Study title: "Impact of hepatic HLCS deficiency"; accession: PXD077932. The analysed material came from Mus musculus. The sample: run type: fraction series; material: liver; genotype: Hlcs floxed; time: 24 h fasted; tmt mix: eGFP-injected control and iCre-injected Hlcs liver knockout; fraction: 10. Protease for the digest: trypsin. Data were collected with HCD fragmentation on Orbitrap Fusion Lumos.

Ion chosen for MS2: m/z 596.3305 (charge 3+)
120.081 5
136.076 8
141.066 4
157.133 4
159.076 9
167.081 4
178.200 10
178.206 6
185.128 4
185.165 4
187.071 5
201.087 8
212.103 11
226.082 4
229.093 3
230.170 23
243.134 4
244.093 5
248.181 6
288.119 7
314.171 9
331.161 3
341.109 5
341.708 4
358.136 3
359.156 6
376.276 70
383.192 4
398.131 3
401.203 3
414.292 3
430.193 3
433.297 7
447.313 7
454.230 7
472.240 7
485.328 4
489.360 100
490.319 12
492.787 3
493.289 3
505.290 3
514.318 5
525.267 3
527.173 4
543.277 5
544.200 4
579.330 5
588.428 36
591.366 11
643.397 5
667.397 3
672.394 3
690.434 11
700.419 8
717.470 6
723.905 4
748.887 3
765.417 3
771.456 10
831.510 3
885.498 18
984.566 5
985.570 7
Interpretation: ASAELALGENNEVLK(+229.16) (confident, 99%)
Modifications: a TMT 6/10/11-plex tag on K15; Theoretical neutral mass: 1785.9675 Da; Mass error: +1.2 ppm; Explained intensity: 63%; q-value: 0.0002; Taxon: Mus musculus
Fragment ions:
y1: 376.276
y2: 489.360
y3: 588.428
y4: 717.470
y5: 831.510
b2: 159.076
b4: 359.156
b5: 472.240
b6: 543.277
b2-H2O: 141.066
b3-H2O: 212.103
b5-H2O: 454.230
b6-H2O: 525.267
a4: 331.161
internal-LA-CO: 157.133
internal-LA: 185.128
internal-GE: 187.071
internal-AE: 201.087
internal-EN-H2O: 226.082
internal-NN: 229.093
internal-EL: 243.134
internal-EN: 244.093
internal-SAE: 288.119
internal-AEL: 314.171
internal-ENN: 358.136
internal-SAEL: 401.203
cleaved tag: 230.170